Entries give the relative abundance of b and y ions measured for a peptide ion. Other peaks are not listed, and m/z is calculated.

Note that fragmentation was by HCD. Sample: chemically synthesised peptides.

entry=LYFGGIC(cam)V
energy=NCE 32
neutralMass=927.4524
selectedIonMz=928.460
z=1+
277.155 [28](b2)  278.117 [100](y2)  391.201 [19](y3)  424.223 [4](b3)  448.222 [2](y4)
481.245 [4](b4)  505.244 [5](y5)  538.266 [25](b5)  651.350 [7](b6)  652.312 [9](y6)
811.381 [2](b7)

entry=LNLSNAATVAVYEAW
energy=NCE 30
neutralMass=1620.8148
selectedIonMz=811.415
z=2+
205.097 [100](y1)  228.134 [18](b2)  276.134 [74](y2)  341.218 [7](b3)  405.177 [7](y3)
568.240 [7](y4)  613.330 [6](b6)  684.367 [8](b7)  785.415 [3](b8)  884.484 [7](b9)
955.521 [14](b10)  1054.589 [7](b11)  1217.652 [3](b12)

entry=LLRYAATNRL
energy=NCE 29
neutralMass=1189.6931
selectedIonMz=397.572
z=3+
132.102 [14](y1)  227.175 [4](b2)  383.277 [10](b3)  402.246 [23](y3)  482.770 [55](y8++)
503.294 [46](y4)  530.307 [31](b9++)  539.312 [100](y9++)  546.340 [7](b4)  574.331 [30](y5)
617.377 [14](b5)  645.368 [6](y6)  688.414 [9](b6)  808.431 [4](y7)

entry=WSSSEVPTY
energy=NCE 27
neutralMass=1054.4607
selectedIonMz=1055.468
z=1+
274.119 [7](b2)  283.129 [10](y2)  361.151 [4](b3)  380.182 [100](y3)  448.183 [3](b4)
479.250 [21](y4)  577.225 [32](b5)  676.294 [46](b6)  773.346 [2](b7)  874.394 [2](b8)

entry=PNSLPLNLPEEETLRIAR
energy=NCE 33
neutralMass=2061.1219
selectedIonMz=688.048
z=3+
175.119 [4](y1)  212.103 [12](b2)  299.135 [19](b3)  412.219 [4](b4)  494.283 [2](y8++)
607.330 [10](y10++)  663.872 [5](y11++)  720.894 [8](y12++)  777.436 [6](y13++)  825.962 [100](y14++)
882.504 [6](y15++)  926.020 [16](y16++)  983.042 [11](y17++)  1213.654 [4](y10)

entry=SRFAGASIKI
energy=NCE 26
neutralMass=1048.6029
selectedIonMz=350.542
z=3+
132.102 [3](y1)  196.108 [2](b3++)  230.660 [11](y4++)  231.627 [2](b4++)  244.140 [26](b2)
260.137 [4](b5++)  260.197 [68](y2)  266.179 [3](y5++)  295.656 [2](b6++)  373.281 [16](y3)
391.209 [46](b3)  459.761 [3](b9++)  460.313 [52](y4)  462.246 [25](b4)  519.267 [100](b5)
531.350 [10](y5)  588.372 [17](y6)  590.305 [24](b6)  677.337 [4](b7)  790.421 [2](b8)

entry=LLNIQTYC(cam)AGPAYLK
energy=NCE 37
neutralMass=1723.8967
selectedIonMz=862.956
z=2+
147.113 [17](y1)  227.175 [82](b2)  260.197 [20](y2)  341.218 [100](b3)  423.260 [21](y3)
440.223 [2](y8++)  454.302 [9](b4)  494.297 [4](y4)  591.350 [43](y5)  648.372 [56](y6)
719.409 [32](y7)  879.439 [33](y8)  1042.503 [24](y9)  1077.540 [1](b9)  1143.550 [33](y10)
1271.609 [17](y11)  1384.693 [6](y12)  1498.736 [4](y13)

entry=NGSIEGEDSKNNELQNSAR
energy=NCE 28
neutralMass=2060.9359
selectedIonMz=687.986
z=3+
172.072 [24](b2)  175.119 [4](y1)  246.156 [2](y2)  259.104 [23](b3)  288.148 [1](y5++)
333.188 [5](y3)  344.690 [2](y6++)  372.188 [3](b4)  447.231 [12](y4)  501.230 [5](b5)
558.252 [3](b6)  575.290 [23](y5)  587.302 [4](y10++)  630.818 [20](y11++)  687.792 [6](b13++)
688.332 [52](y12++)  744.334 [3](b14++)  752.853 [8](y13++)  781.364 [92](y14++)  817.416 [6](y7)
845.885 [100](y15++)  902.427 [53](y16++)  931.459 [5](y8)  945.943 [21](y17++)  974.454 [8](y18++)
1045.502 [9](y9)  1260.629 [1](y11)